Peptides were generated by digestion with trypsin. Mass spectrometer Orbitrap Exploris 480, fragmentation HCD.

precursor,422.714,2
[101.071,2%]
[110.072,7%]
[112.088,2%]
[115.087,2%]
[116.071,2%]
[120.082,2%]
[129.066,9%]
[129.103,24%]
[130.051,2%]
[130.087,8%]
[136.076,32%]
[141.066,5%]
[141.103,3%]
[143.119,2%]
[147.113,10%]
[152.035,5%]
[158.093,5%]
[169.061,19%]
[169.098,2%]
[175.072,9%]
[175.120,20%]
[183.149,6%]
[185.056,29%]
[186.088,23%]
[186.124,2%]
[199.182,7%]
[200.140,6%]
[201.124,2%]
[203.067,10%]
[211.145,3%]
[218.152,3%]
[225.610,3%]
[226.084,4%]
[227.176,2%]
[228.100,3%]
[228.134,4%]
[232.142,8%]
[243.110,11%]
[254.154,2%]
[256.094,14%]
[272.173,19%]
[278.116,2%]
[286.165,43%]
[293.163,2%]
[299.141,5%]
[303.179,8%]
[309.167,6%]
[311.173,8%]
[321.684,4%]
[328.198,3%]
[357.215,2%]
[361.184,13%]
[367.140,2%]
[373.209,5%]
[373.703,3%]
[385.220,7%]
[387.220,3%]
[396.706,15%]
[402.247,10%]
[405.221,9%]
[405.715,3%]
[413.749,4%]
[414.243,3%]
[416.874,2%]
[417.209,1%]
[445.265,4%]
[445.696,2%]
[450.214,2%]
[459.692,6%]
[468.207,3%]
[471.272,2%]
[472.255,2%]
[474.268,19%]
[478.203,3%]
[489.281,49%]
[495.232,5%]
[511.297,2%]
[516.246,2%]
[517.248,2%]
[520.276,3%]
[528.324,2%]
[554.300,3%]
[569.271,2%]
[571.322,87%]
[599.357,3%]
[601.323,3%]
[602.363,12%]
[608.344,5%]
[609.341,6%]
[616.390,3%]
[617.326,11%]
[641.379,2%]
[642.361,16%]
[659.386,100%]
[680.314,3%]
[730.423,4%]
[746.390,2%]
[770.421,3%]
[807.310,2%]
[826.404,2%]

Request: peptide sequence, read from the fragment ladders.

The precursor at m/z 422.714 with charge 2+ has a neutral mass of 843.413 Da.

y series | from C-terminus | start H2O + H+ (19.018):
y1 175.120: +156.102 = R
y2 232.142: +57.022 = G
y3 361.184: +129.042 = E
y4 474.268: +113.084 = L/I
y5 571.322: +97.054 = P
y6 642.361: +71.039 = A
Delta mass, final y ion to intact peptide (MH+): 202.06 = a gap that may be A + M, or C + V, or D + S (this step gives no order)

Together the steps give <gap 202.06>APLEGR, with each open stretch written as its mass. Any L could be I.

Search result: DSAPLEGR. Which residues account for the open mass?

Gap 202.06 -> DS (202.059)
Total: 843.409 Da calculated, 843.413 Da from the precursor.

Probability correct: 0.99
Marked peaks: y5 (571.322), y5++ (286.165), b2-H2O (185.056), y1 (175.120), y4 (474.268), y6 (642.361), b3-H2O (256.094), y3 (361.184), b2 (203.067), a2 (175.072), y2 (232.142), y1-NH3 (158.093), y6++ (321.684), y5-NH3 (554.300), immonium R-NH3 (112.088)